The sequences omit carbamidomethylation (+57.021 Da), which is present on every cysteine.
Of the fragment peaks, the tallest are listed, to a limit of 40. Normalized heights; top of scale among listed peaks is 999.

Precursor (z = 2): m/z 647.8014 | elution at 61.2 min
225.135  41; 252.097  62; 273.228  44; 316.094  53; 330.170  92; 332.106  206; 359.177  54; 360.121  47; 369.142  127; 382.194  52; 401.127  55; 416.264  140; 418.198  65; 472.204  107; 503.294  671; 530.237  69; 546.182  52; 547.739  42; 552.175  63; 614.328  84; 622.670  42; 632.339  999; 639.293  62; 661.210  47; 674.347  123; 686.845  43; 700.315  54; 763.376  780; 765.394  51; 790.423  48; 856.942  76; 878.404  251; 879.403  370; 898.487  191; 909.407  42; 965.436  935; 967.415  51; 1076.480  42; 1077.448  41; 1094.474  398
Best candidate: SLESDMESLQR
Match probability: 99%
Modified residues: none | Elemental formula: C51H87N15O22S | Calculated monoisotopic mass: 1293.5871 Da | Mass error: +0.9 ppm | Cleavages seen: 7 of 10 | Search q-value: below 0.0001 | Protein's organism: Schizosaccharomyces pombe | Order not shown by the fragments: S1-L2, L9-R11
Peak labels: y(5) at 632.34, y(8) at 965.44, y(6) at 763.38, y(4) at 503.29, y(9) at 1094.47, y(7) at 878.40, internal-ESD at 332.11, y(3) at 416.26, b(3) at 330.17, y(5)-H2O at 614.33, parent-NH3++ at 639.29, y(6)++ at 382.19, y(9)-H2O at 1076.48, y(9)++ at 547.74, y(9)-NH3 at 1077.45

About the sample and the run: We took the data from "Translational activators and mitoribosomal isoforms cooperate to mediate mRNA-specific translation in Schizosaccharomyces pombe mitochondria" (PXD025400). The origin of the sample is Schizosaccharomyces pombe 927. Sample details: material: mitochondria; extract: anti-cMyc immunoprecipitate. Cleavage enzyme: trypsin. The mass spectrometer was timsTOF Pro.